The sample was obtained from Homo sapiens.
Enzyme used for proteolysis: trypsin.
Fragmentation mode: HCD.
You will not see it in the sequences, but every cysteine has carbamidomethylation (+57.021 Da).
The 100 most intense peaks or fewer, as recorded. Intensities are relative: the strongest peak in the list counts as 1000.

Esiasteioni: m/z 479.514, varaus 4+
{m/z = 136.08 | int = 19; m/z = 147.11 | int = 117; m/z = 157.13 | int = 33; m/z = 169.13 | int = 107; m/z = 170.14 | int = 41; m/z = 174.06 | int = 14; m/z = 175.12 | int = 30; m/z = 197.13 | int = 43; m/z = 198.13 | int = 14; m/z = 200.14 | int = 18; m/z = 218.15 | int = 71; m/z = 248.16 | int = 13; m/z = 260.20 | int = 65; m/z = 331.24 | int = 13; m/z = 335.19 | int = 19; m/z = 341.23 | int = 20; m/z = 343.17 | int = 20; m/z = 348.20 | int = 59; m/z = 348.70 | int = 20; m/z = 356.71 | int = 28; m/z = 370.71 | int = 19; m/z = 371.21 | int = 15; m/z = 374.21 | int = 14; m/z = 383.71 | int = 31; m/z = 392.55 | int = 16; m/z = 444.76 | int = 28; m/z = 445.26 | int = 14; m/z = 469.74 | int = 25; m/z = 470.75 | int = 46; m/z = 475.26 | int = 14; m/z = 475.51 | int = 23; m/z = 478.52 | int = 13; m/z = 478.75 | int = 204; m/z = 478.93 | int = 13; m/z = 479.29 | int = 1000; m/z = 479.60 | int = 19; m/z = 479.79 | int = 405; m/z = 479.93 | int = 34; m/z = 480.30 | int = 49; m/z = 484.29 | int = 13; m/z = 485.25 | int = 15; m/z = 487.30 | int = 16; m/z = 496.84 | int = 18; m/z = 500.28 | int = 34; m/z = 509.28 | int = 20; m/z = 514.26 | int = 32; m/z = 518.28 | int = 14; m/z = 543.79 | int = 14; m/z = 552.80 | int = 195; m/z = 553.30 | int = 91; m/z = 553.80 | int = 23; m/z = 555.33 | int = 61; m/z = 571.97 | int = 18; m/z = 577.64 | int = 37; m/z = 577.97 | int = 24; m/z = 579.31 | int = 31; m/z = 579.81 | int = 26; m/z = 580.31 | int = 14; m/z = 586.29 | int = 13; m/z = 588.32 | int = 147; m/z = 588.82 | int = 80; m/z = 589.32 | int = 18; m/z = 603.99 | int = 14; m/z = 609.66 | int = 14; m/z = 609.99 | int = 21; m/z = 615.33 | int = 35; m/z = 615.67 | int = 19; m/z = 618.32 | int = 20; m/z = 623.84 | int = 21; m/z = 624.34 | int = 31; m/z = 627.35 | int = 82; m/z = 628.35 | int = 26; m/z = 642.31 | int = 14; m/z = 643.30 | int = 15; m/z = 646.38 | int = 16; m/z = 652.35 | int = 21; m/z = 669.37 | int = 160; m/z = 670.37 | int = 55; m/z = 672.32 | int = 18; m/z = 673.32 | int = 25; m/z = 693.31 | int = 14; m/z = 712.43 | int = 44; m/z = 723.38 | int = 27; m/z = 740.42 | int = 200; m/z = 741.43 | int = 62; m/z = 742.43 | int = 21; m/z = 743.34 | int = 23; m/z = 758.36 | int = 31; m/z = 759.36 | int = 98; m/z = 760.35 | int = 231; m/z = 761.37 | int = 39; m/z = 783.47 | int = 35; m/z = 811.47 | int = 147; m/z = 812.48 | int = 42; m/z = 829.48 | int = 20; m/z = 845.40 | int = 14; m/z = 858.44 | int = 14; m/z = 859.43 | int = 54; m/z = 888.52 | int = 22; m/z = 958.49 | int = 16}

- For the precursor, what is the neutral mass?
  1914.027 Da, the result of (m/z minus 1.00728) times 4.

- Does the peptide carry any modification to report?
  No.

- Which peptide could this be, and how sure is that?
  {"ALRVDNAASEKNKEELK": "99%"}

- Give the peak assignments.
  552.80 (y9(2+)) | 669.37 (b6) | 588.32 (y10(2+)) | 147.11 (y1) | 553.30 (y9(2+) iso1) | 588.82 (y10(2+) iso1) | 260.20 (y2) | 555.33 (b5) | 670.37 (b6 iso1) | 577.64 (y15(3+)) | 615.33 (y16(3+)) | 500.28 (y4-H2O) | 157.13 (a2) | 514.26 (b10(2+)) | 624.34 (y11(2+) iso1) | 579.31 (y10-H2O(2+)) | 444.76 (y7(2+)) | 723.38 (b7-NH3) | 579.81 (y10-H2O(2+) iso1) | 577.97 (y15(3+) iso1) | 553.80 (y9(2+) iso2) | 475.51 (precursor-NH3(4+) iso1) | 888.52 (y7) | 623.84 (y11(2+)) | 652.35 (b6-NH3) | 341.23 (b3) | 509.28 (y8(2+)) | 615.67 (y16(3+) iso1) | 335.19 (b6(2+)) | 370.71 (b7(2+)) | 589.32 (y10(2+) iso2) | 392.55 (y10(3+)) | 646.38 (y5) | 485.25 (RVDN internal) | 371.21 (RVD internal) | 580.31 (y10-H2O(2+) iso2) | 475.26 (precursor-NH3(4+)) | 518.28 (y4) | 543.79 (y9-H2O(2+)) | 445.26 (y7(2+) iso1) | 484.29 (LRVD internal)

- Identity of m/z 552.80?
  Ion y9(2+) is the peak at m/z 552.80: the last 9 residues (SEKNKEELK), charge 2+.